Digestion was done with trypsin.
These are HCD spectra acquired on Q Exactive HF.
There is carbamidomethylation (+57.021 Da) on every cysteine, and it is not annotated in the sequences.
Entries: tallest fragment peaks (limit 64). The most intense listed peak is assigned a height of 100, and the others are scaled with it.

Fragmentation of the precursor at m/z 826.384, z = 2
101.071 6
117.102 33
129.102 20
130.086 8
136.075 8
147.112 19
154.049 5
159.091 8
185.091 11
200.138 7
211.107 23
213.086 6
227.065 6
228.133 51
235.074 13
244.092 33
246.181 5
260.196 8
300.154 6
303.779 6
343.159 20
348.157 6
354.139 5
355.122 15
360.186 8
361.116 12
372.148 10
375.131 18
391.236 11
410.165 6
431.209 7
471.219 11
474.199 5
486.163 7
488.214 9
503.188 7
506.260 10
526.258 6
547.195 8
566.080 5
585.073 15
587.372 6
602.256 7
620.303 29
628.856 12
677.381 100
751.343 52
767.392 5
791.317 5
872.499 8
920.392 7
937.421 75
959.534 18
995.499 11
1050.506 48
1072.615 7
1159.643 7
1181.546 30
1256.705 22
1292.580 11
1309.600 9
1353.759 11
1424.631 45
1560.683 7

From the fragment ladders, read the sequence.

The precursor m/z of 826.384 at charge 2+ translates to a neutral mass of 1650.753 Da.

Here is the y series, read from the C-terminus and starting from water plus a proton (19.018):
y1 147.112: +128.094 = K
y2 260.196: +113.084 = L/I
y3 391.236: +131.040 = M
y4 506.260: +115.024 = D
y5 620.303: +114.043 = N
y6 751.343: +131.040 = M
y7 937.421: +186.078 = W
y8 1050.506: +113.085 = L/I
y9 1181.546: +131.040 = M
y10 1309.600: +128.054 = Q
y11 1424.631: +115.031 = D
Gap between the last y ion and the whole peptide (MH+): 227.13 = maybe A + R, or L/I + N, or Q + V; order not shown

b series read N-terminus first; origin at a proton (1.007):
b2 228.133: +227.126 = maybe A + R, or L/I + N, or Q + V; order not shown
b3 343.159: +115.026 = D
b4 471.219: +128.060 = Q
b5 602.256: +131.037 = M

From these steps alone: <gap 227.126>DQMLWMNDMLK. L stands for leucine or isoleucine, which have the same mass.

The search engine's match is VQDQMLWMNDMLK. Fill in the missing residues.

227.126: VQ, 227.127 by calculation
Calculated mass 1650.757 Da; observed 1650.753 Da.

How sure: near certain
Peak labels: imm(Q) = 101.071; y1-H2O = 129.102; y1-NH3 = 130.086; y1 = 147.112; imm(W) = 159.091; a2 = 200.138; b2-NH3 = 211.107; b2 = 228.133; int QD = 244.092; y2 = 260.196; b3 = 343.159; int MND = 361.116; int QDQ = 372.148; int DQM = 375.131; y3 = 391.236; int MLW = 431.209; b4 = 471.219; int NDML = 474.199; int DQML = 488.214; int QDQM = 503.188; y4 = 506.260; int WMND = 547.195; b5 = 602.256; y5 = 620.303; y6 = 751.343; y7-NH3 = 920.392; y7 = 937.421; y8 = 1050.506; y9 = 1181.546; y10-NH3 = 1292.580; y10 = 1309.600; y11 = 1424.631